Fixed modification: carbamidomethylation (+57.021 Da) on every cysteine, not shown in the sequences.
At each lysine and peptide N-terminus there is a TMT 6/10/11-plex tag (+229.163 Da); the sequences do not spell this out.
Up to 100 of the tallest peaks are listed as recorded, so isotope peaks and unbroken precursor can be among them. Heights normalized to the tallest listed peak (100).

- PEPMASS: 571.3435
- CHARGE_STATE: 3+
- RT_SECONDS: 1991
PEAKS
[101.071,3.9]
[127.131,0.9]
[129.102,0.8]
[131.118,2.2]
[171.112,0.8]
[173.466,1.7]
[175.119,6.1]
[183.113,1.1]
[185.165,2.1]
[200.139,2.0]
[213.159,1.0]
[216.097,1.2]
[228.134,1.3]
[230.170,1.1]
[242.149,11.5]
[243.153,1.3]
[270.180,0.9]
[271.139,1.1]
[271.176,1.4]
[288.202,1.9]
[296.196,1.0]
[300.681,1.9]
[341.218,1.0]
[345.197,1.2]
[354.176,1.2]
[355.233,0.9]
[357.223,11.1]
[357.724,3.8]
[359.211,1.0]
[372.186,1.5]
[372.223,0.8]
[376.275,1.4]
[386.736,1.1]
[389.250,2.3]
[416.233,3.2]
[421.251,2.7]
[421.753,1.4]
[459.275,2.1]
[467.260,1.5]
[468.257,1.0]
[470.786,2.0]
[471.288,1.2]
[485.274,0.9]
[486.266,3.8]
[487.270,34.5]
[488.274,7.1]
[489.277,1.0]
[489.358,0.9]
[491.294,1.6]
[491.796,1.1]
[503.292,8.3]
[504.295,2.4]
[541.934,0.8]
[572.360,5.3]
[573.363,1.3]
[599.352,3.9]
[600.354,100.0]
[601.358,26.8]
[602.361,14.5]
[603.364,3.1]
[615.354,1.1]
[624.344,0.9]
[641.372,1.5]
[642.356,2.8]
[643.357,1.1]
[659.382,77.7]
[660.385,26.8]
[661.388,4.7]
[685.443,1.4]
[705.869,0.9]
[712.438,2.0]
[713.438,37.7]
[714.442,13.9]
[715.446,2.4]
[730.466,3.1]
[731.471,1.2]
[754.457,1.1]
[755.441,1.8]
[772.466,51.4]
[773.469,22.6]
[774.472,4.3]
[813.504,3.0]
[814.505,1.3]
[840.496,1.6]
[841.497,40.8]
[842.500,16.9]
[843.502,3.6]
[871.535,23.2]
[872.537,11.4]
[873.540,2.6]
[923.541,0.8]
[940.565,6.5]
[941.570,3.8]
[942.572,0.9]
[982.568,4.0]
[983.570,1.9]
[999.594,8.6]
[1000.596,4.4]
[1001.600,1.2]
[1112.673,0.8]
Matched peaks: 175.119 is y1 +R, 288.202 is y2 +I, 389.250 is y3 +T, 503.292 is y4 +N, 659.382 is y6 +GV, 772.466 is y7 +L, 386.736 is y7++, 871.535 is y8 +V, 999.594 is y9 +Q, 1112.673 is y10 +L, 345.197 is b1 +D, 416.233 is b2 +A, 487.270 is b3 +A, 600.354 is b4 +I, 713.438 is b5 +L, 841.497 is b6 +Q, 940.565 is b7 +V, 271.176 is y2-NH3, 372.223 is y3-NH3, 486.266 is y4-NH3, 641.372 is y6-H2O, 642.356 is y6-NH3, 754.457 is y7-H2O, 755.441 is y7-NH3, 982.568 is y9-NH3, 491.294 is y9-H2O++, 923.541 is b7-NH3, 459.275 is a3, 572.360 is a4, 685.443 is a5, 813.504 is a6, 171.112 is internal LG, 185.165 is internal VL-CO, 200.139 is internal QV-CO, 213.159 is internal VL, 216.097 is internal NT, 228.134 is internal QV, 242.149 is internal LQ, 270.180 is internal VLG, 271.139 is internal GVN, 341.218 is internal LQV, 355.233 is internal ILQ, 372.186 is internal GVNT, 101.071 is immonium Q, 230.170 is cleaved tag, 127.131 is reporter ion, 243.153 is internal LQ isotope, 488.274 is b3 isotope, 489.277 is b3 2nd isotope, 491.796 is y9-H2O++ isotope, 504.295 is y4 isotope, 573.363 is a4 isotope, 601.358 is b4 isotope, 602.361 is b4 2nd isotope, 603.364 is b4 3rd isotope, 643.357 is y6-NH3 isotope, 660.385 is y6 isotope, 661.388 is y6 2nd isotope, 714.442 is b5 isotope, 715.446 is b5 2nd isotope, 773.469 is y7 isotope, 774.472 is y7 2nd isotope, 814.505 is a6 isotope, 842.500 is b6 isotope, 843.502 is b6 2nd isotope, 872.537 is y8 isotope, 873.540 is y8 2nd isotope, 941.570 is b7 isotope, 942.572 is b7 2nd isotope, 983.570 is y9-NH3 isotope, 1000.596 is y9 isotope, 1001.600 is y9 2nd isotope
Top hit: DAAILQVLGVNTIR (high)
PTMs: only the fixed ones
Chemical formula: C73[13C]4H135N20[15N]O22
Calculated mass: 1711.0195 Da
Matched intensity: 92%
Backbone bonds with an ion: 12 of 13
Protein match: 1,3-beta-glucanosyltransferase (CTHT_0015980, G0S249)
Protein positions: 70-83
Observed mass: 1711.009 Da

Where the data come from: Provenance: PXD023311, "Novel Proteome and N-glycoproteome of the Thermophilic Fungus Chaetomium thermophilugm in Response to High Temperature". The material is from Thermochaetoides thermophila. Mycelium ground in liquid nitrogen, phenol extraction, trypsin digestion, TMT-10plex labelling, high-pH reversed-phase fractionation; HILIC glycopeptide enrichment with PNGase F deglycosylation; nanoLC-MS/MS data-dependent acquisition on Orbitrap. Sample conditions: strain: CGMCC 3.17990; material: mycelium; medium: CCM medium; time: 3 days growth; temperature: 30, 50 and 55 °C mixed in one TMT set; fraction: 7. The enzyme used for digestion was trypsin. Instrument: Q Exactive Plus, HCD.